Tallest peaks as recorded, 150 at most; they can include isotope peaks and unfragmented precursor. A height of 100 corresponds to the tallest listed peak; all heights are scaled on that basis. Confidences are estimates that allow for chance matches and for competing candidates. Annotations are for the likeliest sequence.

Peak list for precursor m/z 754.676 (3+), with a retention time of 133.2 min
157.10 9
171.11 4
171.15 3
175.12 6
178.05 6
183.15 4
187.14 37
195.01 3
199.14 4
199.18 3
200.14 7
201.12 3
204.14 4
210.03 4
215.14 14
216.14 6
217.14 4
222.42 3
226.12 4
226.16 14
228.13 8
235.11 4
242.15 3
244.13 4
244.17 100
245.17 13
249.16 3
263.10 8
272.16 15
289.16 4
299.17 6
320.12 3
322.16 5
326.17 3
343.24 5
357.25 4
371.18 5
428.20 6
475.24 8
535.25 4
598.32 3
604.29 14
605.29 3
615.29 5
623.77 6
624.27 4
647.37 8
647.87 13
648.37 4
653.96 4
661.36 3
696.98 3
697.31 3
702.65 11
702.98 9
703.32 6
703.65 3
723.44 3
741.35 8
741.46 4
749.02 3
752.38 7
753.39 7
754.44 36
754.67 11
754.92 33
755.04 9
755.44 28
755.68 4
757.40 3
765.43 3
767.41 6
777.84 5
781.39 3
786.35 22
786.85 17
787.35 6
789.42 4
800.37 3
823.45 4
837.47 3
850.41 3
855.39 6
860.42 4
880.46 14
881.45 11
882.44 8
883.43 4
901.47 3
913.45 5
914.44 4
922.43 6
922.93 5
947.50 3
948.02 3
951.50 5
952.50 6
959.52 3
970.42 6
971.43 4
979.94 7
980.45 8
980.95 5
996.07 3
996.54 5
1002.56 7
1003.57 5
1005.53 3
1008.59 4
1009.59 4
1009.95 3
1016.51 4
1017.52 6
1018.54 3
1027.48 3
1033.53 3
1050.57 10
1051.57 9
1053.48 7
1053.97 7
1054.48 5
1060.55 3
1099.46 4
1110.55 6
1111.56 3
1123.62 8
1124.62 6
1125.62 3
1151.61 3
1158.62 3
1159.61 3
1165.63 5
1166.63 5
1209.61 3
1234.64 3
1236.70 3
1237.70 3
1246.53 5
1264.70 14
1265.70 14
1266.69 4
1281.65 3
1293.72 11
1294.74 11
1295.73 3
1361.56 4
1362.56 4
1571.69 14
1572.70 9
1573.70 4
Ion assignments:
175.12  y1 +R
289.16  y2 +N
475.24  y3 +W
604.29  y4 +E
741.35  y5 +H
371.18  y5++
855.39  y6 +N
428.20  y6++
970.42  y7 +D
1099.46  y8 +E
1246.53  y9 +F
623.77  y9++
1361.56  y10 +D
1571.69  y12 +PI
786.35  y12++
850.41  y13++ +K
922.43  y15++ +GS
979.94  y16++ +D
1053.48  y17++ +F
702.65  y17+++
157.10  b2 +GV
901.47  b9
1016.51  b10 +D
777.84  y12-NH3++
749.02  precursor-NH3+++
320.12  int. FDG
326.17  int. PID
624.27  y9++ isotope
786.85  y12++ isotope
787.35  y12++ 2nd isotope
922.93  y15++ isotope
971.43  y7 isotope
980.45  y16++ isotope
980.95  y16++ 2nd isotope
1053.97  y17++ isotope
1054.48  y17++ 2nd isotope
1362.56  y10 isotope
1572.70  y12 isotope
1573.70  y12 2nd isotope
Rank 1: GVFDGSKPIDFEDNHEWNR
Posterior probability: 99%
Mods: none; Share of listed intensity explained: 24%; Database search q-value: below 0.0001; Order not shown by the fragments: G1-V2, G5-S6, P8-I9

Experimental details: This one is from Staphylococcus aureus. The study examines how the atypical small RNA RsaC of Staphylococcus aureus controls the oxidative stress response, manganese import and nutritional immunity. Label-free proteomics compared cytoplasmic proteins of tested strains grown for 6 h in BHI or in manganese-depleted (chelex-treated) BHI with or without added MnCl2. Recorded for this sample: material: cytoplasmic proteins; method: label-free nanoLC-MS/MS. Protease: trypsin.